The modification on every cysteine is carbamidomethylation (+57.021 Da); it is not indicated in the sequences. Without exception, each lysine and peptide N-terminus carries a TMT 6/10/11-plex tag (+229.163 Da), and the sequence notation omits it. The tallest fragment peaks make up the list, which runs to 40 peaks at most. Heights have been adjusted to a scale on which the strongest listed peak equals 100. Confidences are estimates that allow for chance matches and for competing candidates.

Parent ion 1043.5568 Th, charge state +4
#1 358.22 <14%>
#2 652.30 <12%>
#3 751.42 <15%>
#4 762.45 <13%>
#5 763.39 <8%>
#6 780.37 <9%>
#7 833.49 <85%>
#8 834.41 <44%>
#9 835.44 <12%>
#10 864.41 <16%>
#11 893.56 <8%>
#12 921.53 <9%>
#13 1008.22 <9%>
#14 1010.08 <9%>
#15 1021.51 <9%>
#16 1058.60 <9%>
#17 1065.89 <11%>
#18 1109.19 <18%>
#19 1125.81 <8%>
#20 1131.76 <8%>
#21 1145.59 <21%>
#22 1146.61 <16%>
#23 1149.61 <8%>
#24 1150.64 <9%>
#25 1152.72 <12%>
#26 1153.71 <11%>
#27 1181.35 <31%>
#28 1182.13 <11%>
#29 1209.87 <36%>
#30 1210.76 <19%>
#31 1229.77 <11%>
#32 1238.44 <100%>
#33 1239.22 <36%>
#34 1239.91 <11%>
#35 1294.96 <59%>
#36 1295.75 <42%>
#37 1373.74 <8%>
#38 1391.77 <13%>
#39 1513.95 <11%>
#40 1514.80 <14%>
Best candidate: QPPPLAPQSPQGGVLGGGSSNQQQQIQLQQLQM[+15.9949]EK
Assignment confidence: 99%
Mods: oxidation on M33
Calculated monoisotopic mass: 4170.1897 Da
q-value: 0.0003
Species: Mus musculus
Observed mass: 4170.198 Da
Assignments: 1238.44 -> y20++, 833.49 -> b6, 1294.96 -> y21++, 834.41 -> b6 iso1, 1209.87 -> y19++, 1181.35 -> y18++, 1145.59 -> b9, 1109.19 -> y16++, 1146.61 -> b9 iso1, 358.22 -> b1, 762.45 -> b5, 1152.72 -> y17++, 652.30 -> y3, 1065.89 -> y15++, 1513.95 -> y26++, 1058.60 -> b8, 1021.51 -> y6, 780.37 -> y4, 893.56 -> y5, 1149.61 -> y7, 1131.76 -> y7-H2O, 1373.74 -> y9-NH3

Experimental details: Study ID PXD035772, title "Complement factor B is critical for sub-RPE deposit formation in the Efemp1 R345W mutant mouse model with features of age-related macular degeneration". The sample was prepared from Mus musculus. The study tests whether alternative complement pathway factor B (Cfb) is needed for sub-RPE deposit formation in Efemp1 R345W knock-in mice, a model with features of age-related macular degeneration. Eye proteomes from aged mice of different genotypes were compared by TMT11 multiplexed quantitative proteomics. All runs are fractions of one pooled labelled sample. Protease for the digest: trypsin. MS/MS on Orbitrap Fusion Lumos, fragmentation by CID. Expect fragment mass errors of up to 0.5 m/z.